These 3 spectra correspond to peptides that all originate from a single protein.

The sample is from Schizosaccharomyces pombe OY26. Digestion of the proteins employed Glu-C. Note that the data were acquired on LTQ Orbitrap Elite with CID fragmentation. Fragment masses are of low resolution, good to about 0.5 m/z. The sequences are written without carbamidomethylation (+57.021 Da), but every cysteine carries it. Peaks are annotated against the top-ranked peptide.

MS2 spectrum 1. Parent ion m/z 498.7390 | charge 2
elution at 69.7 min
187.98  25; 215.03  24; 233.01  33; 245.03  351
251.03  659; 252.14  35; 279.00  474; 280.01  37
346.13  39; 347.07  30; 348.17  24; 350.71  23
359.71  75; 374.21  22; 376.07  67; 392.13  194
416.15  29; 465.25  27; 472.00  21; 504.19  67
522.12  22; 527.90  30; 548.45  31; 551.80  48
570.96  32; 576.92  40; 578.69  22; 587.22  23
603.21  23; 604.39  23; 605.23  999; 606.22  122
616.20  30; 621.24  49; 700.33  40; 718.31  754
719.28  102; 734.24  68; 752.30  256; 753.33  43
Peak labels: 605.23 y5, 718.31 y6, 251.03 a2, 279.00 b2, 245.03 y2, 752.30 b6, 392.13 b3, 606.22 y5 isotope, 719.28 y6 isotope, 734.24 b6-H2O, 376.07 y3, 504.19 y4, 621.24 b5, 753.33 b6 isotope, 700.33 y6-H2O, 603.21 b5-H2O, 587.22 y5-H2O, 374.21 b3-H2O
Best hit: DYITKMPE
P(correct): 99%
Alternative assignments: none

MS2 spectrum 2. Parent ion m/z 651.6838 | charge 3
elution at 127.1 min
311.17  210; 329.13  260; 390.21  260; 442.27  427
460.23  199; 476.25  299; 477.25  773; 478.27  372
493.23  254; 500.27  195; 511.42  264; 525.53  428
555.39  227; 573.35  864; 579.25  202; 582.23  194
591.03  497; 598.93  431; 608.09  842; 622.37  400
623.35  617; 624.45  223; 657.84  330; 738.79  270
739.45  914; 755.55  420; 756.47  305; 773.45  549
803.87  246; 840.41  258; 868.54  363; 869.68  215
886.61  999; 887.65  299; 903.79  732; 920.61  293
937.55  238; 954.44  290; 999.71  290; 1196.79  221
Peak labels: 886.61 b8, 739.45 y6, 573.35 b5, 608.09 b11 2+, 477.25 y4, 903.79 b16 2+, 773.45 b7, 591.03 y10 2+, 598.93 b11-H2O 2+, 442.27 b4, 657.84 b12 2+, 887.65 b8 isotope, 920.61 y16 2+, 999.71 b9, 954.44 y8, 738.79 b13 2+, 329.13 b3, 390.21 y3, 840.41 y7, 555.39 b5-H2O, 1196.79 b11-H2O, 311.17 b3-H2O, 460.23 y4-NH3, 500.27 b9 2+
Best hit: ISQLMSLIINTVYSNKE
P(correct): 99%
Alternative assignments: none

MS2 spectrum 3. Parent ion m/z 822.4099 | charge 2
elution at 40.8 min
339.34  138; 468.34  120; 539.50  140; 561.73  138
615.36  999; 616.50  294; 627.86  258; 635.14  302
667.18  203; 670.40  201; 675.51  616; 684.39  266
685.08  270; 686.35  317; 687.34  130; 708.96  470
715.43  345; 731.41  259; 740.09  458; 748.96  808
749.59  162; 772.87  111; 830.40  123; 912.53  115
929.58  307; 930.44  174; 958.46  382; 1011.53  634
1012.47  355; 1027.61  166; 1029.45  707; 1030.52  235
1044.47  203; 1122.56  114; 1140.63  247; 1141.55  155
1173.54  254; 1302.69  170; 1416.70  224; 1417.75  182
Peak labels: 615.36 y5, 748.96 b13 2+, 1029.45 b9, 1011.53 b9-H2O, 708.96 y12 2+, 958.46 b8, 1012.47 b9-H2O isotope, 715.43 b6, 686.35 y6, 929.58 y8, 616.50 y5 isotope, 684.39 b12 2+, 627.86 b11 2+, 1173.54 y10, 1030.52 b9 isotope, 1416.70 y12, 1044.47 y9, 1417.75 y12 isotope, 930.44 y8 isotope, 1302.69 y11, 1027.61 y9-NH3, 830.40 b7, 912.53 y8-NH3, 772.87 y13 2+
Best hit: VKNEEDDKAPKIEE
P(correct): 99%
Alternative assignments: none

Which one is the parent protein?
Heat shock protein 90 homolog (swo1, P41887).

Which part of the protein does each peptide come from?
ISQLMSLIINTVYSNKE (13-29), VKNEEDDKAPKIEE (227-240), DYITKMPE (454-461).

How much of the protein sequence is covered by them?
39 of 704 residues (6%).